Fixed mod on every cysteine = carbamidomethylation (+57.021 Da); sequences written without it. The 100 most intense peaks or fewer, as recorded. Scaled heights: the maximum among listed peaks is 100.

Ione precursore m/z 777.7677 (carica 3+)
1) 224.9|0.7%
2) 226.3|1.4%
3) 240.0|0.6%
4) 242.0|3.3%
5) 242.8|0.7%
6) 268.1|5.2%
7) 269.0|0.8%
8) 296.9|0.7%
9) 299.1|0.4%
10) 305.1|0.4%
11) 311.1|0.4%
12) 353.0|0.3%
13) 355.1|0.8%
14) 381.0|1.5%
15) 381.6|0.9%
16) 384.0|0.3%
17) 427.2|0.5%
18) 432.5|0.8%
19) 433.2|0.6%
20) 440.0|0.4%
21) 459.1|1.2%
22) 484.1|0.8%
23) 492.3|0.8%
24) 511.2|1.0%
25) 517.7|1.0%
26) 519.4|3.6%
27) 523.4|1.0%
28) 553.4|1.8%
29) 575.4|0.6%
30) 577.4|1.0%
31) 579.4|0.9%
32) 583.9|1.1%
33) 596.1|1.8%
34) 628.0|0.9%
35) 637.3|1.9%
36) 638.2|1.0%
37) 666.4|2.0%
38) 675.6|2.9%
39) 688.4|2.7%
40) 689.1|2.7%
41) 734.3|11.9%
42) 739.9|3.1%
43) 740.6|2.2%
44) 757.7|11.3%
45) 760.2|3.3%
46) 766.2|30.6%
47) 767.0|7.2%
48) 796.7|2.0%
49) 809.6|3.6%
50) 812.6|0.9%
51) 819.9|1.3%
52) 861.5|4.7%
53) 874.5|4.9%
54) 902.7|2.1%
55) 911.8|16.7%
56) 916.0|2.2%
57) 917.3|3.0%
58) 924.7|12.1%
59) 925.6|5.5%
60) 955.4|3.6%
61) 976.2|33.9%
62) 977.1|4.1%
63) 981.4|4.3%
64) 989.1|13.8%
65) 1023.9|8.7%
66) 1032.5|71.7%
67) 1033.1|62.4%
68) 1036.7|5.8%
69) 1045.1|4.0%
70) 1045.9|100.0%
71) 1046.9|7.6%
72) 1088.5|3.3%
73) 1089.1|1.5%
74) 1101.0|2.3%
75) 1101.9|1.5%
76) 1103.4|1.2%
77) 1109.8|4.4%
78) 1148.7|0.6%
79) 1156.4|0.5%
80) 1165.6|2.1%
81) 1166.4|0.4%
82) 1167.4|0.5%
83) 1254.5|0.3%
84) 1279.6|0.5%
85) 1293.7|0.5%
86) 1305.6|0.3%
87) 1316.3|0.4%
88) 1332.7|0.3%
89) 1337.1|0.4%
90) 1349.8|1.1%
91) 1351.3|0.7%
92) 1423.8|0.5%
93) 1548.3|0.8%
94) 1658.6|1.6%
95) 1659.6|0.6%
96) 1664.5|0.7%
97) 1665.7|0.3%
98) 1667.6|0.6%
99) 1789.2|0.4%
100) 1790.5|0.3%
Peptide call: [Delta:H(2)C(2)]-LQLETEIEALKEELLFMKK
Reliability: toss-up
Alternatives: none
Precursor neutral mass: 2330.281 Da
Peak identities: 519.4 (y8++), 1165.6 (y9+), 675.6 (y11++), 739.9 (y12++), 796.7 (y13++), 861.5 (y14++), 911.8 (y15++), 976.2 (y16++), 1032.5 (y17++), 268.1 (b2+), 902.7 (y15-H2O++), 1023.9 (y17-H2O++)

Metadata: The specimen is from Homo sapiens. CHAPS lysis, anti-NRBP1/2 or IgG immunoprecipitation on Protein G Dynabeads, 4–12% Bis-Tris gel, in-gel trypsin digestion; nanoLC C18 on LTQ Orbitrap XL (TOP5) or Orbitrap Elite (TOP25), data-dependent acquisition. The sample: strain: MCF-7; material: cells; extract: immunoprecipitate, in-gel trypsin digest. The protein sample was treated with trypsin for digestion. Fragment m/z values are accurate only to about 0.5.